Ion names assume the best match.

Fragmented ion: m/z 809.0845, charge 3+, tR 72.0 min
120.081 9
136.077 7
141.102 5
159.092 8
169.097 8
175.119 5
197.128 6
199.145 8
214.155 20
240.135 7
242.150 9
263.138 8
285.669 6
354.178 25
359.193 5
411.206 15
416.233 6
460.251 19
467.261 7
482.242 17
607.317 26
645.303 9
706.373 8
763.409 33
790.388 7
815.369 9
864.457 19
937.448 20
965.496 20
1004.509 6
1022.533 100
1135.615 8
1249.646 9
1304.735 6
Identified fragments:
  175.119 y1
  460.251 y4
  607.317 y5
  763.409 y7
  864.457 y8
  965.496 y9
  1022.533 y10
  1135.615 y11
  1249.646 y12
  242.150 b2
  790.388 b7
  937.448 b8
  1004.509 y10-H2O
  411.206 b3-NH3
  482.242 b4-NH3
  645.303 b5-NH3
  214.155 a2
  141.102 int(PA-CO)
  169.097 int(PA)
  240.135 int(PAA)
  354.178 int(PAAN)
  359.193 int(TTGV)
  467.261 int(PAANI)
  120.081 Imm-F
  136.077 Imm-Y
  159.092 Imm-W
Peptide call: QIWAYAGFPAANIGTTGVFSPTR, almost certain, 99%
Modifications: none
Chemical formula: C113H165N29O31
Theoretical neutral mass: 2424.2226 Da
Bond coverage: 12 of 22
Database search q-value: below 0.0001
Protein match: UDP-N-acetylmuramoyl-L-alanyl-D-glutamate--2,6-diaminopimelate ligase (murE, Q57C73)
Order not shown by the fragments: Q1-I2, W3-G7, P9-A11, G17-V18, S20-T22

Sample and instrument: The sample is from Brucella abortus. Experimental condition: strain: 104-M; material: cells. Digest: trypsin. What were the spectra measured on? Q Exactive.